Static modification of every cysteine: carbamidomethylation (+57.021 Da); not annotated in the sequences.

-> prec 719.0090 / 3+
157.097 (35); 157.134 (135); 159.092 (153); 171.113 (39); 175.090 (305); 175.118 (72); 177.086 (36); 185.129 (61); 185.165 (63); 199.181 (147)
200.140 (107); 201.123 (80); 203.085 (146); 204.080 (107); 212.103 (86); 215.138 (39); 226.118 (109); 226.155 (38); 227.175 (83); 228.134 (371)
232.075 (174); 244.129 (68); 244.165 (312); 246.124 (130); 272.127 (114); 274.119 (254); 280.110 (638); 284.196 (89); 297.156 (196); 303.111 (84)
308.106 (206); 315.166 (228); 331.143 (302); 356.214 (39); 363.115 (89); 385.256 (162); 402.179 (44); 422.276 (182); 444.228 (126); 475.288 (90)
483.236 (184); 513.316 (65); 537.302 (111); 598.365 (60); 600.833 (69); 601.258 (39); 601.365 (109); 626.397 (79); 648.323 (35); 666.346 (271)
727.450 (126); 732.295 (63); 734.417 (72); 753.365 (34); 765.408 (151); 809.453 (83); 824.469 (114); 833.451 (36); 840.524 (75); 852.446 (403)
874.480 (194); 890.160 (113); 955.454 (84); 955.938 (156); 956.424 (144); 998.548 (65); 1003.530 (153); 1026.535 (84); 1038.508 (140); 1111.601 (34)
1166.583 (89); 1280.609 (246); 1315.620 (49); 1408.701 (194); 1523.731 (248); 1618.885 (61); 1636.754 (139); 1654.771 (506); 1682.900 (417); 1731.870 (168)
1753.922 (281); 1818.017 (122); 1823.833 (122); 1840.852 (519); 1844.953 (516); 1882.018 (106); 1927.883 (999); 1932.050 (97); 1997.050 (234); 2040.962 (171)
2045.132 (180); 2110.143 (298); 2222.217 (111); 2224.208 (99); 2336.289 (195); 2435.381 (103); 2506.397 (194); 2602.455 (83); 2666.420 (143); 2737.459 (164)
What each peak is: 422.28 (y_3 +FKK), 537.30 (y_4 +D), 666.35 (y_5 +E), 765.41 (y_6 +V), 852.45 (y_7 +S), 1038.51 (y_9 +DA), 1280.61 (y_11 +NQ), 1408.70 (y_12 +K), 1523.73 (y_13 +D), 1654.77 (y_14 +M), 1840.85 (y_15 +W), 1927.88 (y_16 +S), 2040.96 (y_17 +I), 228.13 (b_2 +[+43.0058]-AI), 315.17 (b_3 +S), 753.37 (y_13-H2O 2+), 1636.75 (y_14-H2O), 1823.83 (y_15-NH3), 955.94 (y_16-NH3 2+), 297.16 (b_3-H2O), 483.24 (b_4-H2O), 200.14 (a_2), 159.09 (imm. W)
Putative peptide: [+43.0058]-AISWMDKNQDASVEDFKK
Probability correct: 0.85
Modified residues: carbamylation on the N-terminus; Precursor error: +0.0 ppm; Protein: Endoplasmic reticulum chaperone BIP (NEMVEDRAFT_v1g216823, A7SSL5); Protein positions: 605-622; Order taken from the database: N8-Q9, D10-A11, F16-K18

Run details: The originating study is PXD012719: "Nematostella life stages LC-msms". The origin of the sample is Nematostella vectensis. Protease for the digest: trypsin. The mass spectrometer used for acquisition was Q Exactive. The software merged each recognised isotope cluster into one peak at charge 1.